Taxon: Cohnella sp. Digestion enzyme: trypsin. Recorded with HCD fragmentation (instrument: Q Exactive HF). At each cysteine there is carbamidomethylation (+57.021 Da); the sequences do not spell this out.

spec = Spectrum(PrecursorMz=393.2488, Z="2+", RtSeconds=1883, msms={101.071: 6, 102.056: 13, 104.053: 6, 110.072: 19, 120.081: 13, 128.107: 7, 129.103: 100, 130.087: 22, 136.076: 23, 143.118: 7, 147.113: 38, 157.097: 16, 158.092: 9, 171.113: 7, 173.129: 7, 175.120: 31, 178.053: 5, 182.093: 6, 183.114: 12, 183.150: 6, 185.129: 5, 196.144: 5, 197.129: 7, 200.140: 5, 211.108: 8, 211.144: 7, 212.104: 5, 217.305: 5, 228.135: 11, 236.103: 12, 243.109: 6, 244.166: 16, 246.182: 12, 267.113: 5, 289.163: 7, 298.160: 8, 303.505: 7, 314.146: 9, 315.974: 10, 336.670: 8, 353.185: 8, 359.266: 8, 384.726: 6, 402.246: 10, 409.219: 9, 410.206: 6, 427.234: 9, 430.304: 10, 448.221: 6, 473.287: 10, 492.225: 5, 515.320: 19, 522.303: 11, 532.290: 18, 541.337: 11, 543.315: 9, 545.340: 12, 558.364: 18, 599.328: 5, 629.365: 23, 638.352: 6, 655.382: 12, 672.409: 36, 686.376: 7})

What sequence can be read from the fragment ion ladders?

A precursor at m/z 393.2488 with charge 2+ means a neutral mass of 784.483 Da.

y ladder, read from the C-terminal end, beginning with water plus a proton (19.018):
y1 147.113: +128.095 = K
y2 246.182: +99.069 = V
y3 359.266: +113.084 = L/I
y4 430.304: +71.038 = A
y5 558.364: +128.060 = Q
y6 672.409: +114.045 = N
The whole peptide (MH+) lies 113.08 above the last y ion, matching L/I

Here is the b series, read from the N-terminus and starting from a proton (1.007):
b2 228.135: +227.128 = a gap, perhaps A + R, or L/I + N, or Q + V
b4 427.234: +199.099 = a gap, perhaps A + Q
The last b ion falls 340.25 short of MH+ minus water, which corresponds to unidentified residues

Peptide match LNQALVK; calc. mass 784.481 Da. These steps cannot tell L from I.

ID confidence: 99%
Annotated peaks:
101.07	imm(Q)
129.10	y1-18
130.09	y1-17
147.11	y1
200.14	a2
211.11	b2-17
228.14	b2
246.18	y2
314.15	internal-NQA
359.27	y3
409.22	b4-18
410.21	b4-17
427.23	b4
430.30	y4
522.30	b5-18
541.34	y5-17
558.36	y5
655.38	y6-17
672.41	y6